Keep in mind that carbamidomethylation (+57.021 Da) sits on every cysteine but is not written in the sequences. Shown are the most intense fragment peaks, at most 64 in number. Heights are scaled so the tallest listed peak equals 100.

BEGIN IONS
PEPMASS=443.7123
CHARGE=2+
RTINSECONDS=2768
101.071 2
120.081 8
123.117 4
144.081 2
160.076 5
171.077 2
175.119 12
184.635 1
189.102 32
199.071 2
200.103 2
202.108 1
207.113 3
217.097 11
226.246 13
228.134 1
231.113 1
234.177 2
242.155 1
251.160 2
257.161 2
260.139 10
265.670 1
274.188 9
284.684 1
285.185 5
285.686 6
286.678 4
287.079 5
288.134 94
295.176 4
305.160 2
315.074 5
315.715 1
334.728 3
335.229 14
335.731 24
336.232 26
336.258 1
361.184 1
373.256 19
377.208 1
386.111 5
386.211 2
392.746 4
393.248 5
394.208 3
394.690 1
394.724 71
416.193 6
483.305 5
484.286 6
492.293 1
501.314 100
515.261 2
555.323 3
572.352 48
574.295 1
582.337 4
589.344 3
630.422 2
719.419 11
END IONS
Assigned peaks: y1 +R (175.12) | y2 +V (274.19) | y3 +V (373.26) | y4 +Q (501.31) | y4²⁺ (251.16) | y5 +A (572.35) | y5²⁺ (286.68) | y6 +F (719.42) | b2 +S[Phospho]F (315.07) | b3 +A (386.11) | y2-NH3 (257.16) | y4-H2O (483.31) | y4-NH3 (484.29) | y5-NH3 (555.32) | b2-H3PO4 (217.10) | b3-H3PO4 (288.13) | b4-H3PO4 (416.19) | b5-H3PO4 (515.26) | a2 (287.08) | prec-H3PO4²⁺ (394.72) | internal AQ (200.10) | internal QV (228.13) | imm(Q) (101.07) | imm(F) (120.08)
Proposed peptide: S[Phospho]FAQVVR (prob. 0.99)
PTMs: phosphorylation on S1
Calculated mass: 885.4110 Da
Precursor mass error: -1.0 ppm
Residues the ladder does not order: none

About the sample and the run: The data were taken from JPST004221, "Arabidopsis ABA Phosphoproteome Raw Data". Taxon: Arabidopsis thaliana. Sample details: strain: Col-0; genotype: wild type; material: root; treatment: abscisic acid (ABA); dose: 50 µM; time: 0 min; extract: phosphopeptide enrichment (HAMMOC). Enzyme: trypsin. How were the spectra acquired? On Q Exactive, using HCD.